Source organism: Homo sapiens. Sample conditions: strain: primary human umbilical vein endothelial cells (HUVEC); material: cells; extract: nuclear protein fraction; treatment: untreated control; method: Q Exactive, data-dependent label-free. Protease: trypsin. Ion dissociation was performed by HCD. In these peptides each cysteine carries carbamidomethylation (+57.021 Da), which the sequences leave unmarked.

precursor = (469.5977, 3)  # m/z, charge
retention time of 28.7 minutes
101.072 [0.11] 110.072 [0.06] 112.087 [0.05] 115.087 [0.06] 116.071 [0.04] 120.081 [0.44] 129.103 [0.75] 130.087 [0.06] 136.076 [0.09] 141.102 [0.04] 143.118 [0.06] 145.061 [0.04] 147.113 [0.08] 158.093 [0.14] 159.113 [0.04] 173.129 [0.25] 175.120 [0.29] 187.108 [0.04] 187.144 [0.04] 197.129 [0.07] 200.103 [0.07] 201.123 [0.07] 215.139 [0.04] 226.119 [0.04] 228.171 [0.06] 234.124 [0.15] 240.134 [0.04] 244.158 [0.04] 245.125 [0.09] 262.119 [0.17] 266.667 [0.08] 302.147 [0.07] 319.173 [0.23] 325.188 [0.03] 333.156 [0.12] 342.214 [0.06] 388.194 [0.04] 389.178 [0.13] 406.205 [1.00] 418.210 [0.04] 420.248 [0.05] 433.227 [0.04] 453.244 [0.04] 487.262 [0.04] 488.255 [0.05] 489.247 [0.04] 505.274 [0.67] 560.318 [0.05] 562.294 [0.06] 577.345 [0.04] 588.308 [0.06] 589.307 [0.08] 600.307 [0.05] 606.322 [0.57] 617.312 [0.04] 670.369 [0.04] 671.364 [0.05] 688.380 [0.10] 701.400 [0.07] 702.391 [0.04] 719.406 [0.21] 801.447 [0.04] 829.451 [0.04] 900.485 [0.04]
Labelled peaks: 175.120 -> y1 +R, 319.173 -> y3 +GS, 406.205 -> y4 +S, 505.274 -> y5 +V, 606.322 -> y6 +T, 719.406 -> y7 +L, 228.171 -> b2 +VK, 342.214 -> b3 +N, 560.318 -> b5 +FA, 688.380 -> b6 +Q, 158.093 -> y1-NH3, 245.125 -> y2-NH3, 302.147 -> y3-NH3, 388.194 -> y4-H2O, 389.178 -> y4-NH3, 487.262 -> y5-H2O, 588.308 -> y6-H2O, 701.400 -> y7-H2O, 829.451 -> y8-H2O, 900.485 -> y9-H2O, 325.188 -> b3-NH3, 670.369 -> b6-H2O, 145.061 -> internal SG, 159.113 -> internal VS-CO, 173.129 -> internal TV-CO, 187.108 -> internal VS, 187.144 -> internal LT-CO, 197.129 -> internal LT-H2O, 200.103 -> internal AQ, 201.123 -> internal TV, 215.139 -> internal LT, 234.124 -> internal NF-CO, 262.119 -> internal NF, 333.156 -> internal NFA, 101.072 -> imm(Q), 112.087 -> imm(R-NH3), 120.081 -> imm(F)
Suggested sequence: VKNFAQLTVSGSR (prob. 98%)
Modifications: none
Theoretical neutral mass: 1405.7678 Da
Share of listed intensity explained: 73%
Bonds covered: 9 of 12
Source protein: Replication factor C subunit 4 (RFC4, P35249)
Position in protein: 123-135
Order not fixed by the main ion series: V1-K2, F4-A5, G11-S12